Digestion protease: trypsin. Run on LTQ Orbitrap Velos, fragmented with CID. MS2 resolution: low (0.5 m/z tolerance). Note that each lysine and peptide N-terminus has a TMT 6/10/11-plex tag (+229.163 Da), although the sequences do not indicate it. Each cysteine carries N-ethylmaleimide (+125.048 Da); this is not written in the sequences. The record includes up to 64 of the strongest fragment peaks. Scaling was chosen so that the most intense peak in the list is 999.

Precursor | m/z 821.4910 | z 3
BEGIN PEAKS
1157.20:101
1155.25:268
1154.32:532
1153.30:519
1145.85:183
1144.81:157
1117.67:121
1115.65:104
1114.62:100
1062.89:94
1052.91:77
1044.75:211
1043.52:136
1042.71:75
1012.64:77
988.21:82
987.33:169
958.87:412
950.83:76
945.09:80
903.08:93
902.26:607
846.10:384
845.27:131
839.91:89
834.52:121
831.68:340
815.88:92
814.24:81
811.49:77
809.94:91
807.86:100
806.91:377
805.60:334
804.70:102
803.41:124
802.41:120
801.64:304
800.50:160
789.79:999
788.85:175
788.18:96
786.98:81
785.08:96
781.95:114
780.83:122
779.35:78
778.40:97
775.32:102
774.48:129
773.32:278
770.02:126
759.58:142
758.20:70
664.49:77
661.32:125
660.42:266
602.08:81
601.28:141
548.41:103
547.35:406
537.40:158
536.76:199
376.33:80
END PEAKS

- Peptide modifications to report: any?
  No.

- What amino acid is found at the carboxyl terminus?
  Lysine, i.e. K.

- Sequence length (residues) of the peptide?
  The peptide is 15 residues long.

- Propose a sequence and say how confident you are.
  VKDRDEFPMILIGNK, probability 0.99

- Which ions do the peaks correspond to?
  m/z 376.33: y1+
m/z 547.35: y3+
m/z 548.41: y3+ isotope
m/z 660.42: y4+
m/z 661.32: y4+ isotope
m/z 773.32: y5+
m/z 774.48: y5+ isotope
m/z 788.85: b9++
m/z 801.64: b3+
m/z 815.88: prec-H2O+++
m/z 831.68: y12++
m/z 902.26: b11++
m/z 958.87: b12++
m/z 987.33: b13++
m/z 1114.62: y8+

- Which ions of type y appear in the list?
  y1, y3, y4, y5, y8 and y12.

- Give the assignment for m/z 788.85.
  At m/z 788.85: b9++, corresponding to the first 9 residues (VKDRDEFPM), charge 2+.